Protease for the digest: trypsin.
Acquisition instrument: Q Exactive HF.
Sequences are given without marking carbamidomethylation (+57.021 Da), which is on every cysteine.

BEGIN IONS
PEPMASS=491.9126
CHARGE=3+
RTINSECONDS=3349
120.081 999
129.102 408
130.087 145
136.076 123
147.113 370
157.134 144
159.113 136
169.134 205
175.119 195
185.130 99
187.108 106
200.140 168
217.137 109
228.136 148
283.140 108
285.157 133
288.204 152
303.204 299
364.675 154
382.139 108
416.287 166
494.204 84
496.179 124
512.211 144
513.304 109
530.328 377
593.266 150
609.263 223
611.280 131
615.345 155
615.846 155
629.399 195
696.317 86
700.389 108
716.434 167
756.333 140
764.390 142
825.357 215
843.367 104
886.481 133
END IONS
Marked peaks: 147.113 is y1 +K, 764.390 is y6, 512.211 is b5, 611.280 is b6 +V, 129.102 is y1-H2O, 130.087 is y1-NH3, 700.389 is y6-CH4SO, 494.204 is b5-H2O, 593.266 is b6-H2O
Suggested sequence: SGHETVVDM(+15.99)LLEK (0.90)
Modified residues: oxidation on M9
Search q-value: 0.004
Observed mass: 1472.716 Da